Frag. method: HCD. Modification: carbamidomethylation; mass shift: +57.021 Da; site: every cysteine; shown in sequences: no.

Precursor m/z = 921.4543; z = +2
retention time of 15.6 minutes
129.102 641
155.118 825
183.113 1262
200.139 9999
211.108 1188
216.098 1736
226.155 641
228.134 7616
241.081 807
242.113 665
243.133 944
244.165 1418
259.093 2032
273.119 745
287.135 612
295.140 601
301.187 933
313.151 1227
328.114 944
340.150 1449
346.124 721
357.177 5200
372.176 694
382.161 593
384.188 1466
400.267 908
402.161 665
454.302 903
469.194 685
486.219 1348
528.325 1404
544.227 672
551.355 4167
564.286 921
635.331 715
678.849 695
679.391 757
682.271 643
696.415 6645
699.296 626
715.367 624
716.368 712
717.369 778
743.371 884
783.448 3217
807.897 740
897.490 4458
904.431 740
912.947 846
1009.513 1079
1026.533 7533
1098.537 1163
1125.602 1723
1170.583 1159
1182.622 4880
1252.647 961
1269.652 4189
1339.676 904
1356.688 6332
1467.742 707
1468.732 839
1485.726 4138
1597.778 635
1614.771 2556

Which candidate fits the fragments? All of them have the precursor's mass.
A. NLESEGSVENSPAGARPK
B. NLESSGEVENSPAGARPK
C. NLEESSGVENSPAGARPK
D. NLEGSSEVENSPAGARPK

Which one? C, NLEESSGVENSPAGARPK. The b and y ion matches total 16 for A, 14 for B, 20 for C and 14 for D.

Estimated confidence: 99%
What each peak is:
- 244.165: y2
- 400.267: y3
- 528.325: y5
- 696.415: y7
- 783.448: y8
- 897.490: y9
- 1026.533: y10
- 1125.602: y11
- 1182.622: y12
- 1269.652: y13
- 635.331: y13^2+
- 1356.688: y14
- 678.849: y14^2+
- 1485.726: y15
- 743.371: y15^2+
- 1614.771: y16
- 807.897: y16^2+
- 228.134: b2
- 357.177: b3
- 486.219: b4
- 129.102: y1-H2O
- 226.155: y2-H2O
- 679.391: y7-NH3
- 1009.513: y10-NH3
- 211.108: b2-NH3
- 340.150: b3-NH3
- 469.194: b4-NH3
- 699.296: b7-H2O
- 200.139: a2
- 912.947: precursor-NH3^2+
- 241.081: int. EE-H2O
- 243.133: int. LE
- 259.093: int. EE
- 313.151: int. SPAG
- 328.114: int. EES-H2O
- 346.124: int. EES
- 372.176: int. LEE